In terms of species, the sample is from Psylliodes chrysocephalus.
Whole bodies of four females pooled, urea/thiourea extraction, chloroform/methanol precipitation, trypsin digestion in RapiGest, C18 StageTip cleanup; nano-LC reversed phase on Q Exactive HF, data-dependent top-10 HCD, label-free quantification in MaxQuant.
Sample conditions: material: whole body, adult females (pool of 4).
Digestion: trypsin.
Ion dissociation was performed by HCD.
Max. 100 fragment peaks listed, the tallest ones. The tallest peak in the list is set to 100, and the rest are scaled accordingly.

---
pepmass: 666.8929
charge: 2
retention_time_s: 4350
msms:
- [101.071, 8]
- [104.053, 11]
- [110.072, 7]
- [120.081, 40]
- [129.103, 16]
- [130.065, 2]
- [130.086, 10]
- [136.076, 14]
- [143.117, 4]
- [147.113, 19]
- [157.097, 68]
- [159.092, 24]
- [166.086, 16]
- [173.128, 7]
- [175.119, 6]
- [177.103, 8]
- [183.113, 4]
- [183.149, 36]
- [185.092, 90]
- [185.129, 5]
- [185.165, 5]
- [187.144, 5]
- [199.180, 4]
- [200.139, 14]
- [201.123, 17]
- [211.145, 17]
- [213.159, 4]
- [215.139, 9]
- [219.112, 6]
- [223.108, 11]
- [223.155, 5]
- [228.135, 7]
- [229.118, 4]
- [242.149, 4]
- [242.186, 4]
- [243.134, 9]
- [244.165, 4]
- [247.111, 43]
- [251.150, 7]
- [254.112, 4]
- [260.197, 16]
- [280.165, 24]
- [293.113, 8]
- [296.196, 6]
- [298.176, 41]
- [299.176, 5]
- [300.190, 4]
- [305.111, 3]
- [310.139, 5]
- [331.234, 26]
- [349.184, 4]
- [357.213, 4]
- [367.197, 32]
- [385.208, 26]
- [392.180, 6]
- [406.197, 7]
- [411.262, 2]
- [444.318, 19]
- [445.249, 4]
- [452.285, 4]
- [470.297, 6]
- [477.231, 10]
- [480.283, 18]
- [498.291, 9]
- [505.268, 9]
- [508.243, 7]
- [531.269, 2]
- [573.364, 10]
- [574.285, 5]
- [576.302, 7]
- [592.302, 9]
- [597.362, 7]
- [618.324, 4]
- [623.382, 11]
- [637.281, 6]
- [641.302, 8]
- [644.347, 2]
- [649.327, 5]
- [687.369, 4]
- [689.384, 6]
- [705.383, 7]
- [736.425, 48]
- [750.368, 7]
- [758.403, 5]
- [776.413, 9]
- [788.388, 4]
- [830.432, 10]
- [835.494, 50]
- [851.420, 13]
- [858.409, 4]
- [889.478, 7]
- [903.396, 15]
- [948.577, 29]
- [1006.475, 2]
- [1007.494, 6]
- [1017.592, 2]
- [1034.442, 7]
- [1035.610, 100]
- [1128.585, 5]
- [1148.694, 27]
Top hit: SPISLVYEIALK (confident, 99%)
PTMs: none | Chemical formula: C63H105N13O18 | Calculated mass: 1331.7701 Da | Cleavages seen: 11 of 11 | Protein match: DRBM domain-containing protein (PSYICH_LOCUS4179, A0A9P0CGT5) | Protein's organism: Psylliodes chrysocephalus | Observed mass: 1331.771 Da | Stretches of unproven order: none
Labelled peaks:
147.113 y1
260.197 y2
331.234 y3
444.318 y4
573.364 y5
736.425 y6
835.494 y7
948.577 y8
1035.610 y9
1148.694 y10
623.382 y11^2
185.092 b2
298.176 b3
385.208 b4
498.291 b5
597.362 b6
129.103 y1-18
130.086 y1-17
242.186 y2-18
1017.592 y9-18
280.165 b3-18
367.197 b4-18
480.283 b5-18
157.097 a2
357.213 a4
470.297 a5
173.128 int. IS-28
183.113 int. IS-18
183.149 int. PI-28
185.129 int. IA
185.165 int. LV-28
201.123 int. IS
211.145 int. PI
213.159 int. LV
215.139 int. EI-28
243.134 int. EI
293.113 int. YE
300.190 int. SLV
392.180 int. VYE
406.197 int. YEI
411.262 int. PISL
477.231 int. YEIA
505.268 int. LVYE
136.076 Imm-Y